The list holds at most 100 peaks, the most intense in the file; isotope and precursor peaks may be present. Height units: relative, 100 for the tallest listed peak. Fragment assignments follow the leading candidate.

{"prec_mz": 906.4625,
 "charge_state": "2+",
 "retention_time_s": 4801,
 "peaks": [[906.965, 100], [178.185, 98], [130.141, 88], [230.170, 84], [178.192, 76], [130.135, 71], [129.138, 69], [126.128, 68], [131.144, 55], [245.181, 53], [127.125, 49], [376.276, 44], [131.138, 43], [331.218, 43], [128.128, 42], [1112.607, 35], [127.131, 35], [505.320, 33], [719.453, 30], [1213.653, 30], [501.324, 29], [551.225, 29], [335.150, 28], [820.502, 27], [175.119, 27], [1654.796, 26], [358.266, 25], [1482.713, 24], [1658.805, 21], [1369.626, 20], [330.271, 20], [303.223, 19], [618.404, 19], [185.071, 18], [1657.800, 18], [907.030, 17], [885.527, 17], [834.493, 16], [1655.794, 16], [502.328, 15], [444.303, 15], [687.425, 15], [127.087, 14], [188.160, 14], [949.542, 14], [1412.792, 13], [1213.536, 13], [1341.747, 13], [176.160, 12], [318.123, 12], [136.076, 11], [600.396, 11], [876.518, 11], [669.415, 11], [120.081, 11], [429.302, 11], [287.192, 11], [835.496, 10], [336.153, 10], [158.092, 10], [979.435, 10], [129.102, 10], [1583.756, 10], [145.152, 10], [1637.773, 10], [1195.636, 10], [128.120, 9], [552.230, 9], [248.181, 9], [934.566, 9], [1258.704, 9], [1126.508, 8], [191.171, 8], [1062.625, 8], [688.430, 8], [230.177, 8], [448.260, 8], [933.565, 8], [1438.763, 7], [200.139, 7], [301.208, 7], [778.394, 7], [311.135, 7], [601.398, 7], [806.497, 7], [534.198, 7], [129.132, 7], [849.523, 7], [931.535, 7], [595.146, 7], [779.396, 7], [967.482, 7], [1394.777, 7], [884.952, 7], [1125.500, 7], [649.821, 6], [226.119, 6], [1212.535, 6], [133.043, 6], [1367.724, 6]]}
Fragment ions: y1 +R at 175.12, y2 +C[+57.0215] at 335.15, y4 +SE at 551.23, y9 at 1125.50, y10 +S at 1212.54, b1 +[+229.1629]-T at 331.22, b2 +L at 444.30, b3 +G at 501.32, b4 +V at 600.40, b5 +S at 687.43, b6 +F at 834.49, b7 +V at 933.57, y1-NH3 at 158.09, y2-NH3 at 318.12, y4-NH3 at 534.20, b5-H2O at 669.42, a1 at 303.22, a6 at 806.50, Imm-F at 120.08, Imm-C(cam) at 133.04, intact tag at 230.17, tag reporter at 126.13, tag reporter at 127.13, tag reporter at 127.13, tag reporter at 128.13, tag reporter at 129.13, tag reporter at 129.14, tag reporter at 130.14, tag reporter at 130.14, tag reporter at 131.14, tag reporter at 131.14, y2 isotope at 336.15, b3 isotope at 502.33, y4 isotope at 552.23, b4 isotope at 601.40, b5 isotope at 688.43, b6 isotope at 835.50, b7 isotope at 934.57, y9 isotope at 1126.51
Match: [+229.1629]-TLGVSFVQAESEC[+57.0215]R (0.99)
Elemental formula: C74[13C]4H127N20[15N]O26S
Error: +1.0 ppm
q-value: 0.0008
Protein: Coiled-coil domain-containing protein 22 (CCDC22, O60826)
Location: 357-370
Species: Homo sapiens
Precursor neutral mass: 1810.910 Da

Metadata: Organism: Homo sapiens. The study examines how exposure to conventional glucose-based peritoneal dialysis fluid changes the proteome of peritoneal vascular endothelium. Omental arterioles were micro-dissected from biopsies of children on peritoneal dialysis and of age-matched controls with normal renal function, then compared by TMT multiplexed proteomics; a parallel in vitro endothelial cell model tested dialysis fluid with and without alanyl-glutamine. Enzyme: trypsin. Run on Q Exactive, fragmented with HCD.